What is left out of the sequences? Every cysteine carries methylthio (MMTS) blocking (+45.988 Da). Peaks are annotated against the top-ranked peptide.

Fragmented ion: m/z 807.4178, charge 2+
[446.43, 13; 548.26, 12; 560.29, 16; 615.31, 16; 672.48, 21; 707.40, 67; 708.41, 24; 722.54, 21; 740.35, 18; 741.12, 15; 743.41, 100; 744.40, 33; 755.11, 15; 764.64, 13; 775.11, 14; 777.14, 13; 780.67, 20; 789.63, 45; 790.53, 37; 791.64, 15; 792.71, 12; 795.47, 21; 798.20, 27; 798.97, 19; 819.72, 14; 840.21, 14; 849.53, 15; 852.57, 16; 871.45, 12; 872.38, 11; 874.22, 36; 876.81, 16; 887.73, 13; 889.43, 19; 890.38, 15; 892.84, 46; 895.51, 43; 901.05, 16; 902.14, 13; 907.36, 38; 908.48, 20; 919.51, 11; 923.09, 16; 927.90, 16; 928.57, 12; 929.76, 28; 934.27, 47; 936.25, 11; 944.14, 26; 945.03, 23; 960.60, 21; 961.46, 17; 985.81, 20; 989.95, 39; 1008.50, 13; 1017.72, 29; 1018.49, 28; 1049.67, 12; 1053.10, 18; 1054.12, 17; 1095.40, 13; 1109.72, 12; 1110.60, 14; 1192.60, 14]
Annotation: [(707.40, "y(6) or b(7)"), (907.36, "y(8) or b(9)"), (722.54, "y(13) 2+"), (889.43, "b(9)-H2O or y(8)-H2O"), (560.29, "y(5)"), (1192.60, "y(11)-NH3"), (446.43, "y(4)"), (1095.40, "y(10)"), (1008.50, "y(9)")]
Leading candidate: GLFSNSTTVFNGITR
Probability: 99%
Chemical formula: C71H112N20O23
Calculated mass: 1612.8209 Da
Explained intensity: 15%
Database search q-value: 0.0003
From protein: Small ribosomal subunit protein uS2m (BEMITA_LOCUS4172, A0A9P0F1X1)
Location: 167-181
Residues the ladder does not order: G1-L2, F3-N5, T7-F10, G12-R15

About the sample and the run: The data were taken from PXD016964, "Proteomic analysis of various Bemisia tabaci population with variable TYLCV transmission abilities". Sample source (organism): Bemisia tabaci. Adults ground in liquid nitrogen, TCA-acetone precipitation, urea solubilisation, DTT reduction, MMTS blocking, trypsin digestion, SPE desalting; nanoLC C18 on LTQ Orbitrap Velos, top-10 DDA, triplicate injections with blanks. Protease for the digest: trypsin. Run on LTQ Orbitrap Velos. Expect fragment mass errors of up to 0.5 m/z.